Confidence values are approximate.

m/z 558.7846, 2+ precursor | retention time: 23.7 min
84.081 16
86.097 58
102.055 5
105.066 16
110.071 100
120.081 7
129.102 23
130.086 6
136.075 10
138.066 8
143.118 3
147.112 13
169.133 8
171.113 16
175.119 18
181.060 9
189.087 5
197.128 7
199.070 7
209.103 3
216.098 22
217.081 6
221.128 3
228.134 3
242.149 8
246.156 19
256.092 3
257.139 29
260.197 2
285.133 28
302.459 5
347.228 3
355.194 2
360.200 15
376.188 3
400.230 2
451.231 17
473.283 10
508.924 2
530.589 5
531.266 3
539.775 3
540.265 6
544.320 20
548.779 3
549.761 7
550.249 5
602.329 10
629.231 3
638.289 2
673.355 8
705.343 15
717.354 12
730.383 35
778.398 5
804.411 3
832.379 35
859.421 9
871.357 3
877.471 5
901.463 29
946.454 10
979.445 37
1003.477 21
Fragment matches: 175.119 y1 +R, 360.200 y3 +AN, 473.283 y4 +I, 544.320 y5 +A, 673.355 y6 +E, 730.383 y7 +G, 859.421 y8 +E, 946.454 y9 +S, 1003.477 y10 +G, 171.113 b2 +IG, 143.118 a2, 86.097 immonium L/I, 102.055 immonium E
Putative peptide: IGSEGEAIANR - secure, 99%
Molecular formula: C45H77N15O18; Monoisotopic mass: 1115.5571 Da; Precursor error: -2.2 ppm; Explained intensity: 28%; Bond coverage: 9 of 10; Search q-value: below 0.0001; Stretches of unproven order: A9-N10
Probably mixed in: HFDDNIEAR (2+, m/z 558.76): 246.156 y2, 285.133 b2, 629.231 b5, 717.354 y6, 832.379 y7, 871.357 b7, 979.445 y8

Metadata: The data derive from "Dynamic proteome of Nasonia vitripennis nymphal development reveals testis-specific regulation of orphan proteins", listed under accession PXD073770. The sample under study is from Nasonia vitripennis. Proteins were cut into peptides with trypsin. Measurements were performed with Q Exactive HF as the instrument.